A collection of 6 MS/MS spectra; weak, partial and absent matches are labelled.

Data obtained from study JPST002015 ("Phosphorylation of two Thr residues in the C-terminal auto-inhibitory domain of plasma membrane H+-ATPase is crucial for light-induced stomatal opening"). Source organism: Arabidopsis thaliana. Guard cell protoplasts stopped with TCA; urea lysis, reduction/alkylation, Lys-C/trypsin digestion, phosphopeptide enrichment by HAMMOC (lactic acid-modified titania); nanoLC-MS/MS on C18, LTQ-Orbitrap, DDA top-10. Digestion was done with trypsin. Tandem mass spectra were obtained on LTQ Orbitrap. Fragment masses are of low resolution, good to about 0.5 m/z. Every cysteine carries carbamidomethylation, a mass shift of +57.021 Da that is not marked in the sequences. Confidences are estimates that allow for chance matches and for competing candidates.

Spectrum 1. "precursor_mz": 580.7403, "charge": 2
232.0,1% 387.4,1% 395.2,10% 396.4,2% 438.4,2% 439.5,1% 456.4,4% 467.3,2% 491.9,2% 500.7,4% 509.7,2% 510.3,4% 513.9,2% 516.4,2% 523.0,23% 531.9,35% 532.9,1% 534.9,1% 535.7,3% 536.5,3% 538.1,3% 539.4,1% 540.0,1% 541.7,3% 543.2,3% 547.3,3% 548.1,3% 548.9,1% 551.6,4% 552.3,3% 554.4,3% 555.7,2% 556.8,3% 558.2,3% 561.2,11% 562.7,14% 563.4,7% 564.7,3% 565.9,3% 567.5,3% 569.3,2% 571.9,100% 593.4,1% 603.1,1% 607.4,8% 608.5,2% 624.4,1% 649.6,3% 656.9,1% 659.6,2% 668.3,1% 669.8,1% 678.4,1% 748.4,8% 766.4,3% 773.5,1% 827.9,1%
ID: ERTS[Phospho]PDYGR, probability 0.98
Monoisotopic mass: 1159.4659 Da; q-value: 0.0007; Measured neutral mass: 1159.466 Da; Order not fixed by the main ion series: E1-S4, Y7-R9
Fragment annotation: y3 395.2, y3 iso1 396.4, b4-H3PO4 456.4, y4 510.3, prec-H3PO4 2+ 531.9, b4 554.4, prec-H2O 2+ 571.9, y5 607.4, y5 iso1 608.5, b6-H3PO4 668.3, b6-H2O 748.4, b6 766.4

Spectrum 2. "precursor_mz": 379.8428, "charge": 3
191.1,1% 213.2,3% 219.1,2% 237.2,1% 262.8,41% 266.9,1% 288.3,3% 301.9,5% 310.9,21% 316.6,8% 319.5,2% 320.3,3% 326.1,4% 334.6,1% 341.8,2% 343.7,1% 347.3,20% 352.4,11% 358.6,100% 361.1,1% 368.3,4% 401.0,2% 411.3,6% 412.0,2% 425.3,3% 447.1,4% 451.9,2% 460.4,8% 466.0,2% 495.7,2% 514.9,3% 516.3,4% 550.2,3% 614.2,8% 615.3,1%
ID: M[Oxidation]AS[Phospho]IDVHLR, probability 0.99
Monoisotopic mass: 1136.5049 Da; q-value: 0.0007; Measured neutral mass: 1136.507 Da; Order not fixed by the main ion series: M1-A2, S3-I4, L8-R9
Fragment annotation: y3 2+ 213.2, y4 2+ 262.8, y2 288.3, y5 2+ 320.3, prec-H3PO4 3+ 347.3, y7-H3PO4 2+ 411.3, y3 425.3, y7 2+ 460.4, b5-H3PO4 516.3, b5 614.2

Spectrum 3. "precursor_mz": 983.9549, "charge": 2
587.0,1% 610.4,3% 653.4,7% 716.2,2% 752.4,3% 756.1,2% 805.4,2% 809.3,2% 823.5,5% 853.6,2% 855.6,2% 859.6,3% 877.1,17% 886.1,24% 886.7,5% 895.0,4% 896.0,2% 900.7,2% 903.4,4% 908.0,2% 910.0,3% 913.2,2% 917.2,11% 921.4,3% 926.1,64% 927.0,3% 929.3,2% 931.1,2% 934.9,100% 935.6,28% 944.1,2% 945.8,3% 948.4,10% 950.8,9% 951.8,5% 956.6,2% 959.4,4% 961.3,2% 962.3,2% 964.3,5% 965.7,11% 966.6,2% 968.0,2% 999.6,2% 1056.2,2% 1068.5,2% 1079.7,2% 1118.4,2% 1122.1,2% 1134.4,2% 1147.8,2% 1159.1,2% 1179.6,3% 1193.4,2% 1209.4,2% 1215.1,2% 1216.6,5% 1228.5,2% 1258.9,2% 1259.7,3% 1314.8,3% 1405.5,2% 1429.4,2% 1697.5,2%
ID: RLSALS[Phospho]GSS[Phospho]PVVNFGTSK, probability 0.40 or RLS[Phospho]ALSGSS[Phospho]PVVNFGTSK, probability 0.25 or RLSALSGS[Phospho]S[Phospho]PVVNFGTSK, probability 0.10 or RLSALS[Phospho]GS[Phospho]SPVVNFGTSK, probability 0.05 or other, probability 0.20
The doubt is over which residue is modified.
Measured neutral mass: 1965.895 Da
Fragment annotation (best match): b6-H3PO4 610.4, y6 653.4, y7 752.4, b9-H3PO4 921.4, prec-H3PO4 2+ 934.9, y9 948.4, b12-H3PO4 1216.6, y12 1259.7

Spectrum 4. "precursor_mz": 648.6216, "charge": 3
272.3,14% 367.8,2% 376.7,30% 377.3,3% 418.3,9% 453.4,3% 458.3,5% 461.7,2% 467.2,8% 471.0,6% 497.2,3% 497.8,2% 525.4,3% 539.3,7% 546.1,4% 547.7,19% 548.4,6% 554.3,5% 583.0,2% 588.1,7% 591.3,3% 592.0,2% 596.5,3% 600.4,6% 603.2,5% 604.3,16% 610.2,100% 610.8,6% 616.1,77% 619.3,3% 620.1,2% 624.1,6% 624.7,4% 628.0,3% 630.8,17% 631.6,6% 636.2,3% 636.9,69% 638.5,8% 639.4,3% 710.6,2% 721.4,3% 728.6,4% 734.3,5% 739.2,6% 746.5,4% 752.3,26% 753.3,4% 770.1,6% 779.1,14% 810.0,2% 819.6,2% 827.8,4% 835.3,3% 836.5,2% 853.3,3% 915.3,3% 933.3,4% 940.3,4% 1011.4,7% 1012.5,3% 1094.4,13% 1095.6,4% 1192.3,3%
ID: VPEAQITNSAT[Phospho]PTTT[Phospho]PR, probability 0.85 or VPEAQITNSAT[Phospho]PTT[Phospho]TPR, probability 0.05 or VPEAQITNSAT[Phospho]PT[Phospho]TTPR, probability 0.05
The doubt is over which residue is modified.
Monoisotopic mass: 1942.8439 Da; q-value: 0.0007; Measured neutral mass: 1942.843 Da; Order not fixed by the main ion series: V1-E3, A4-Q5, P12-T14, P16-R17
Fragment annotation (best match): y2 272.3, y6 2+ 376.7, b8-H2O 2+ or y7-H3PO4 2+ 418.3, b5 525.4, b11-H3PO4 2+ 547.7, y10 2+ 603.2, prec-H3PO4 3+ 616.1, b6 638.5, b6 iso1 639.4, b7-H2O 721.4, y6-H2O 734.3, b14 2+ 746.5, y6 752.3, y6 iso1 753.3, y14 2+ 810.0, b8 853.3, y7 933.3, b9 940.3, b10 1011.4, b10 iso1 1012.5, b11-H3PO4 1094.4, b11-H3PO4 iso1 1095.6

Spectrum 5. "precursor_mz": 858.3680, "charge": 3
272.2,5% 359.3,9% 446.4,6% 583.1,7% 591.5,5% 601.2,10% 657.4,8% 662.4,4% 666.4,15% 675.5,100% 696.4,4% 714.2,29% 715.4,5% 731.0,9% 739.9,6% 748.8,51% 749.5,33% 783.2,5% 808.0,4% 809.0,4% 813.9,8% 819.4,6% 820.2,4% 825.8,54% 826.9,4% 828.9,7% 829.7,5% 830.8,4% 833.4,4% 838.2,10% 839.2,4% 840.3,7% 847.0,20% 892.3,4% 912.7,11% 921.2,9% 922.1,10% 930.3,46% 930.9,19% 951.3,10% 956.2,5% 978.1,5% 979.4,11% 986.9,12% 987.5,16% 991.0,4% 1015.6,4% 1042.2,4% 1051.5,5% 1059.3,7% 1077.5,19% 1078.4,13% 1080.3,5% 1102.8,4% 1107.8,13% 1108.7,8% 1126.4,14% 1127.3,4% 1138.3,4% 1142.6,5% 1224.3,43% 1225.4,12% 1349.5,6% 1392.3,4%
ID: EDDLQLS[Phospho]PVFPATESDSSESSPR, probability 0.99
Monoisotopic mass: 2572.0854 Da; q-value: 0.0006; Measured neutral mass: 2572.082 Da; Order not fixed by the main ion series: E1-Q5, P8-V9, P11-A12, S15-D16, S18-S20, P22-R23
Fragment annotation: y2 272.2, y3 359.3, y11 2+ 591.5, b5 601.2, y6 662.4, y13-H2O 2+ 666.4, y13 2+ 675.5, b6 714.2, y14 2+ 748.8, y7 749.5, b7-H3PO4 783.2, prec-H3PO4 3+ 825.8, y16-H2O 2+ or y16-NH3 2+ 838.2, y16 2+ 847.0, b16 2+ 912.7, y17 2+ 930.3, y9 951.3, b9-H3PO4 979.4, y18 2+ 986.9, b18-H2O 2+ 991.0, b19-H3PO4 2+ 1015.6, b9 1077.5, b9 iso1 1078.4, y10 1080.3, b20 2+ or y20 2+ 1107.8, b10-H3PO4 1126.4, b10-H3PO4 iso1 1127.3, b10 1224.3, b10 iso1 1225.4, y13 1349.5

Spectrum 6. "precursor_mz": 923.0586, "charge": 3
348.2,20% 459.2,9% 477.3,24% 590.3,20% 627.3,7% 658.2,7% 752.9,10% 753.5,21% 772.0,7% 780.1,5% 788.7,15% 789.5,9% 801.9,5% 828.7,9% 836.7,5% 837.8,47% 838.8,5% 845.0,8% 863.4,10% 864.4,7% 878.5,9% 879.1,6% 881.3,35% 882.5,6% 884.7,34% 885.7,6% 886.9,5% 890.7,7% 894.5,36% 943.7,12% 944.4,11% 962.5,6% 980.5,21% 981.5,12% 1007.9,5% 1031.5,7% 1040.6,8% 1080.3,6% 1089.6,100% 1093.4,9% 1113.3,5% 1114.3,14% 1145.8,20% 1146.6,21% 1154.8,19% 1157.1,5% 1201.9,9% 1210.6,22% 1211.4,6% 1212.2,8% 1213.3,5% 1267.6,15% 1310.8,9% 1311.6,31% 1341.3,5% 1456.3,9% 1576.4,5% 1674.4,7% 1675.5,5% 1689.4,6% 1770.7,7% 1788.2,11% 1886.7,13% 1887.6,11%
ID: ADS[Phospho]TGDENDQVEDFALVQYIENSK, probability 0.70 or ADST[Phospho]GDENDQVEDFALVQYIENSK, probability 0.25
The doubt is over which residue is modified.
Measured neutral mass: 2766.154 Da
Fragment annotation (best match): y3 348.2, y4-H2O 459.2, y4 477.3, y5 590.3, b6 627.3, b7-H3PO4 658.2, b14-H3PO4 2+ or y6 753.5, b15-H3PO4 2+ 788.7, b15-H2O 2+ 828.7, b15 2+ 837.8, y7-H2O 863.4, y7 881.3, y7 iso1 882.5, b16 2+ 894.5, b17 2+ 943.7, y8-H2O 962.5, y8 980.5, y8 iso1 981.5, b18 2+ 1007.9, b19-H3PO4 2+ 1040.6, b19-H2O 2+ 1080.3, b19 2+ 1089.6, y9 1093.4, b10 1113.3, b11-H3PO4 1114.3, b20 2+ 1145.8, y10-H2O 1146.6, y20 2+ 1157.1, b21 2+ 1210.6, b22 2+ 1267.6, b23 2+ 1310.8, y11 1311.6, b13 1456.3, b16-NH3 1770.7, b17 1886.7, b17 iso1 1887.6